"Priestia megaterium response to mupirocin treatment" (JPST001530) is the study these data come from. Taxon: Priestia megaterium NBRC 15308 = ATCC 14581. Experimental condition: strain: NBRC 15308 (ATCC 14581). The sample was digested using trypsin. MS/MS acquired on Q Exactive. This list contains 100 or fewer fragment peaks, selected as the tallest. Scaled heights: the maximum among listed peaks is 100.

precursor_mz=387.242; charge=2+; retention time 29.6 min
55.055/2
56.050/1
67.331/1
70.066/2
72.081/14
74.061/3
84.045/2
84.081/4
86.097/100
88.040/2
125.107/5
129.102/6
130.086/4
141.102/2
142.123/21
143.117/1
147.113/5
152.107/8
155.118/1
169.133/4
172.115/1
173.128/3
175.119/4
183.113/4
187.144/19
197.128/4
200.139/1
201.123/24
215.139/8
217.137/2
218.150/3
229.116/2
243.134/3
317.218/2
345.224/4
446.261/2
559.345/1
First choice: LTIEVAK (prob. 0.98)
Mods: none
Formula: C35H64N8O11
Calculated mass: 772.4695 Da
Explained intensity: 74%
Backbone bonds with an ion: 5 of 6
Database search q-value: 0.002
Protein match: Glycerol-3-phosphate dehydrogenase (BG04_2825, A0A0B6ASZ3)
Residues whose order the peaks leave open: L1-T2
Ion assignments: 72.08 V immonium, 74.06 T immonium, 84.05 E-H2O immonium, 84.08 K-NH3 immonium, 86.10 L/I immonium, 129.10 y1-H2O, 130.09 y1-NH3, 147.11 y1, 187.14 a2, 197.13 b2-H2O, 200.14 y2-H2O, 201.12 y2-NH3, 215.14 b2, 218.15 y2, 243.13 internal IE, 317.22 y3, 446.26 y4, 559.35 y5